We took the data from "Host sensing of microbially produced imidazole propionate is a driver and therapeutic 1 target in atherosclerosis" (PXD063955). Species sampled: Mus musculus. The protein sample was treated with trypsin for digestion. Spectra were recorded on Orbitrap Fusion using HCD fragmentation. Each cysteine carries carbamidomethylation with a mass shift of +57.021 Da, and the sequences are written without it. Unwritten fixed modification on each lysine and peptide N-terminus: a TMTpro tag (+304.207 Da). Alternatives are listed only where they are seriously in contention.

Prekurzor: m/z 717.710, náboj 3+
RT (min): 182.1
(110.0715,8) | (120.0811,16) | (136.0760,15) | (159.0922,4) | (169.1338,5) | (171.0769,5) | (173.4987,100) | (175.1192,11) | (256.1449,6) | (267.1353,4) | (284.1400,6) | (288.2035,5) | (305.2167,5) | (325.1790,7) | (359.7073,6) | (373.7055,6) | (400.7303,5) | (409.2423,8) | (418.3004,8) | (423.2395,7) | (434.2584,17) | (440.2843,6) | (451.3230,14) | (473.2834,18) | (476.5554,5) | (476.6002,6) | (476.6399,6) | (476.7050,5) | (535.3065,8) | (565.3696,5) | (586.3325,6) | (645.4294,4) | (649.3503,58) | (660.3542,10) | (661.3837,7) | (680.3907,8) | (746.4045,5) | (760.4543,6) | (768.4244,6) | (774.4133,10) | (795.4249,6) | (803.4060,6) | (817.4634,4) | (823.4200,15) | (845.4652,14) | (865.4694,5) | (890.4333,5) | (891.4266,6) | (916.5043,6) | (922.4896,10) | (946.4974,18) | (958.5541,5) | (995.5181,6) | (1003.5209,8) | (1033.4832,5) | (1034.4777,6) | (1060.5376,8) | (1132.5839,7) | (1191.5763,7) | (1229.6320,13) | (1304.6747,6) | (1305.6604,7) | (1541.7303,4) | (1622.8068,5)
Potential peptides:
1) EPEYVPWTATSGPSGIR: 0.99
Cleavages seen: 11 of 16
From protein: Nuclear pore complex protein Nup133 (Nup133, Q8R0G9)
Annotated peaks: 175.1192 -> y1 | 288.2035 -> y2 | 586.3325 -> y6 | 774.4133 -> y8 | 946.4974 -> y10 | 1132.5839 -> y11 | 1229.6320 -> y12 | 434.2584 -> b1 | 660.3542 -> b3 | 823.4200 -> b4 | 922.4896 -> b5 | 1622.8068 -> b12 | 795.4249 -> a4 | 136.0760 -> Y immonium | 159.0922 -> W immonium | 305.2167 -> intact tag